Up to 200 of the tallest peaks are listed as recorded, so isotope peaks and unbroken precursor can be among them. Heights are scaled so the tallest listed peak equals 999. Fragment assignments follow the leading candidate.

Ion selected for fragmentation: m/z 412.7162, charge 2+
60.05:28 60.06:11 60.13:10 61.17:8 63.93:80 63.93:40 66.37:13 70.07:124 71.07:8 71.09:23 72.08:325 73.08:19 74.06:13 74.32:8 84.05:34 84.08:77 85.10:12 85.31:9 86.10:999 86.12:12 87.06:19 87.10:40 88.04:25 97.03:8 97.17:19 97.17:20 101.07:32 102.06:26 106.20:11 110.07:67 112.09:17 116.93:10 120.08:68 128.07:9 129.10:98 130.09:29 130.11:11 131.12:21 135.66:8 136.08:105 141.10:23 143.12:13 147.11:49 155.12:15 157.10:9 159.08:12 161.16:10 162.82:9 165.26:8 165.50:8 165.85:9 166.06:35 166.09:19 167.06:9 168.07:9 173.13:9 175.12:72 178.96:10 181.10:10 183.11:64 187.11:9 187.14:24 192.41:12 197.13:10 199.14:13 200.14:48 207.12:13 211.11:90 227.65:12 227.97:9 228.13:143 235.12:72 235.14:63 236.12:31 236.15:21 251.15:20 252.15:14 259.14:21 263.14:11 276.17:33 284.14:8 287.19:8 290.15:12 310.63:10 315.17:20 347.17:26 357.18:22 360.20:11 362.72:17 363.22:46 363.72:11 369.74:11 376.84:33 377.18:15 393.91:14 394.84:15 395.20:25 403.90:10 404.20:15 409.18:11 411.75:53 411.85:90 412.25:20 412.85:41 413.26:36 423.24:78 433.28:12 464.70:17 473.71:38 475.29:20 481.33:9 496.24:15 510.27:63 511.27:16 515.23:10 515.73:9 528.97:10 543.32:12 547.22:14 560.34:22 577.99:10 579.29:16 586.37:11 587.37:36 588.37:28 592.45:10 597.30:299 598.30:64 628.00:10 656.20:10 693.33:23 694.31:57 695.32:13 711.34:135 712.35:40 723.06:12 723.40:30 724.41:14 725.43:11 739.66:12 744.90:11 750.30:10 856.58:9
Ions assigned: 86.10 is imm(L/I); 597.30 is y5; 228.13 is b2; 711.34 is y6; 211.11 is b2-NH3; 423.24 is y3; 175.12 is y1; 120.08 is imm(F); 598.30 is y5 iso1; 510.27 is y4; 694.31 is y6-NH3; 200.14 is a2; 87.10 is imm(L/I) iso1; 712.35 is y6 iso1; 276.17 is y2; 60.05 is imm(S); 347.17 is y6-H2O^2; 693.33 is y6-H2O; 259.14 is y2-NH3; 315.17 is b3; 87.06 is imm(N); 112.09 is imm(R-NH3); 579.29 is y5-H2O; 404.20 is precursor-NH3^2; 74.06 is imm(T); 695.32 is y6-NH3 iso1; 290.15 is y5-H2O^2
Leading candidate: LNSSFTR (very high)
Modifications: none
Formula: C35H57N11O12
Calculated monoisotopic mass: 823.4188 Da
Precursor mass error: -1.2 ppm
Matched intensity: 46%
Cleavages seen: 6 of 6
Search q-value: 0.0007
From protein: Exocyst complex component 4 (Sec8, Q9VNH6)
Taxon: Drosophila melanogaster
Precursor neutral mass: 823.418 Da
Residues whose order the peaks leave open: none

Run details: Source organism: Drosophila melanogaster. Sample conditions: strain: S2R+; material: cells; genotype: control knockdown (lacZ dsRNA). For digestion, trypsin was used. The measurements used Q Exactive Plus as the mass spectrometer and HCD for fragmentation.